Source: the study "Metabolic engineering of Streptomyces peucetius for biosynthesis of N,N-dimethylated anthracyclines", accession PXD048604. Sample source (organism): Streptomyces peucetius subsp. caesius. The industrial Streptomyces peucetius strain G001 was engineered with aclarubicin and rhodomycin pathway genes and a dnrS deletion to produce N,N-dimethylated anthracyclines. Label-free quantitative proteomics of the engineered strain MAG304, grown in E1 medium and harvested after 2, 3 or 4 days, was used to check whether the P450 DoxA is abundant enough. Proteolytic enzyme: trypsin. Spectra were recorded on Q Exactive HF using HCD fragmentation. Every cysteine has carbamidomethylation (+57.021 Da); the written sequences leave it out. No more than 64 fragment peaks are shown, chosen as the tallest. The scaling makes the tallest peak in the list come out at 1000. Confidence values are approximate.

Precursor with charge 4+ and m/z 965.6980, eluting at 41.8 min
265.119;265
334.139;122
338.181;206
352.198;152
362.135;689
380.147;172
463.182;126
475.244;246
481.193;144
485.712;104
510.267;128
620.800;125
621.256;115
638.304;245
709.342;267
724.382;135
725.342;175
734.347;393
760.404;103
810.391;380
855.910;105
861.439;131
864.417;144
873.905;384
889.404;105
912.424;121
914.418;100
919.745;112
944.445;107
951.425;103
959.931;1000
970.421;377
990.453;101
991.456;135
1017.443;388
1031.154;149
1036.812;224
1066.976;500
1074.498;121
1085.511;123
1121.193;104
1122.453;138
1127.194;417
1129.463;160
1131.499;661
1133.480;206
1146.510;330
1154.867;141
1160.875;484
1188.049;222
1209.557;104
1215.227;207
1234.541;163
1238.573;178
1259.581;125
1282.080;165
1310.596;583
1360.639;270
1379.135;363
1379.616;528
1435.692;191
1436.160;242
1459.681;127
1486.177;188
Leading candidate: DTYTGTLHTLHGSTIEVDGDRAGVETYCTAYHYR (0.99)
Precursor mass error: +2.2 ppm; Share of listed intensity explained: 74%; Bonds covered: 25 of 33; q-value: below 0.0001; Observed mass: 3858.763 Da; Residues whose order the peaks leave open: D1-T2, G5-T6, G19-D20, R21-E25, Y33-R34
Peak annotations: [(265.119, "int. TY"), (338.181, "y2"), (352.198, "int. TLH"), (362.135, "b3-H2O"), (380.147, "b3"), (463.182, "b4-H2O"), (475.244, "y3"), (481.193, "b4"), (485.712, "y7++"), (620.800, "b11++"), (621.256, "b6-H2O"), (638.304, "y4"), (709.342, "y5"), (734.347, "b7-H2O"), (810.391, "y6"), (864.417, "b16++"), (873.905, "y14++"), (889.404, "b8"), (919.745, "y24+++"), (951.425, "y16-NH3++"), (959.931, "y16++"), (970.421, "y7"), (990.453, "b9"), (1017.443, "y17++"), (1036.812, "y27+++"), (1066.976, "y18++"), (1074.498, "y28+++"), (1085.511, "b10-H2O"), (1127.194, "y30+++"), (1131.499, "y19++"), (1133.480, "y8"), (1160.875, "y31+++"), (1188.049, "y20++"), (1215.227, "y32+++"), (1234.541, "y9"), (1238.573, "y21++"), (1282.080, "y22++"), (1310.596, "y23++"), (1379.135, "y24++"), (1486.177, "y26++")]